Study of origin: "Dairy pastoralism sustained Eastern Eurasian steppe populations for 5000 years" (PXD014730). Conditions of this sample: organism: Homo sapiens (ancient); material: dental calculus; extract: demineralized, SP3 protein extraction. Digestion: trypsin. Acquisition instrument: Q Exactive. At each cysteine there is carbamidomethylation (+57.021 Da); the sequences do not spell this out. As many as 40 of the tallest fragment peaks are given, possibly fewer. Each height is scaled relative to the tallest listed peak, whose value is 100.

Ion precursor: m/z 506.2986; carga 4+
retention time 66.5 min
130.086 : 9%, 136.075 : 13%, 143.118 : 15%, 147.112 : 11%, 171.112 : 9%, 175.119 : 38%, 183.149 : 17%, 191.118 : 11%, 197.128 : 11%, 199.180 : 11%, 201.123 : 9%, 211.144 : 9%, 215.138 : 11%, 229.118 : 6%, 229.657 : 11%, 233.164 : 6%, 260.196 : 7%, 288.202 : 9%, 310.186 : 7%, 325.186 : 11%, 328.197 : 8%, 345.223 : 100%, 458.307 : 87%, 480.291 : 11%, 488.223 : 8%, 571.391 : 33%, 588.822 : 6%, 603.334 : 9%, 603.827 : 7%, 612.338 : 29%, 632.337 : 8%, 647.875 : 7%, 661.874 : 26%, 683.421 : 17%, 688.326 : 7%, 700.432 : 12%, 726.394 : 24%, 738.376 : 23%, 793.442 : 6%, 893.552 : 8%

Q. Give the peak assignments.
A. 143.118 (internal LG-CO), 171.112 (internal LG), 175.119 (y1), 183.149 (internal LP-CO), 201.123 (a2), 211.144 (internal LP), 229.118 (b2), 229.657 (y4^2), 288.202 (y2), 325.186 (internal PIN), 328.197 (y3-NH3), 345.223 (y3), 458.307 (y4), 571.391 (y5), 603.334 (b11-H2O^2), 603.827 (b11-NH3^2), 612.338 (b11^2), 661.874 (b12^2), 683.421 (b6), 700.432 (y6), 726.394 (b13^2), 893.552 (b8)

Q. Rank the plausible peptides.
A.
- VERGKLPINSEVEILGIR: 99%